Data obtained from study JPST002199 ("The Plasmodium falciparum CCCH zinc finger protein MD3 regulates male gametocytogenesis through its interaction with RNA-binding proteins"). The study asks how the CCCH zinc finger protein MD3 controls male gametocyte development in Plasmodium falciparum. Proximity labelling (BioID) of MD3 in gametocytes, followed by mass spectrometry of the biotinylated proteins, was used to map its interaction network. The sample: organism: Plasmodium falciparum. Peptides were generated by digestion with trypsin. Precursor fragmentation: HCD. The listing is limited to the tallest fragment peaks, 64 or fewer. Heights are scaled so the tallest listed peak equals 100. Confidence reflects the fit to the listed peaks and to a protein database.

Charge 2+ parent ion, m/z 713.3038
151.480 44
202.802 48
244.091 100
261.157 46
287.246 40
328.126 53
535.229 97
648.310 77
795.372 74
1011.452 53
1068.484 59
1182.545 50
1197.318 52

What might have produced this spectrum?
DQNGESFLC(cam)NNK
Probability correct: 99%

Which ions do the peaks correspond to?
b2 244.09, y4 535.23, y5 648.31, y6 795.37, y9 1068.48, y8 1011.45, y10 1182.55, y2 261.16

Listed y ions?
y2, y4, y5, y6, y8, y9 and y10.